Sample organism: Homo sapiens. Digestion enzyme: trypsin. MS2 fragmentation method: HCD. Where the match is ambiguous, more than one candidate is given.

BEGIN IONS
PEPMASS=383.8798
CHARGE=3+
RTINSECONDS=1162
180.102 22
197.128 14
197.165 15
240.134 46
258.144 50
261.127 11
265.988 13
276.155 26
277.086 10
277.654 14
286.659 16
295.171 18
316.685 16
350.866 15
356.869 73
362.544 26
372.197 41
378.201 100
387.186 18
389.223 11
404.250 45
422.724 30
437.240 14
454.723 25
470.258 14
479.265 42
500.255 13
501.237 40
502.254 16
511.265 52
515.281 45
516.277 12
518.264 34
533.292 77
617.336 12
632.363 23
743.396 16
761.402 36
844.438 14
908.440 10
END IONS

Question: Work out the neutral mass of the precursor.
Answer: Using (m/z − 1.00728) × 3, the mass is 1148.618 Da.

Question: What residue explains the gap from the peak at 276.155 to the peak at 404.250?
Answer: Observed 128.095, residue mass 128.095, matched to lysine (K).

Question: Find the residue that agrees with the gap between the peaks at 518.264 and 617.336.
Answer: The spacing comes out at 99.072. That corresponds to valine (V), residue mass 99.068.

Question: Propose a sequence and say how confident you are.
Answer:
#1 KLM(+15.99)EVEKEK	0.99

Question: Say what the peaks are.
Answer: y2 (276.155) | y3 (404.250) | y4 (533.292) | y5 (632.363) | y5^2 (316.685) | y6 (761.402) | y7 (908.440) | y7^2 (454.723) | y8^2 (511.265) | b3 (389.223) | b4 (518.264) | b5 (617.336) | y2-18 (258.144) | y4-18 (515.281) | y6-18 (743.396) | y7-64 (844.438) | y7-64^2 (422.724) | y8-64^2 (479.265) | b3-17 (372.197) | b4-18 (500.255) | b4-17 (501.237) | parent-64^3 (362.544) | parent-17^3 (378.201) | int(LM(+15.99)) (261.127) | int(M(+15.99)E) (277.086) | int(EKE) (387.186)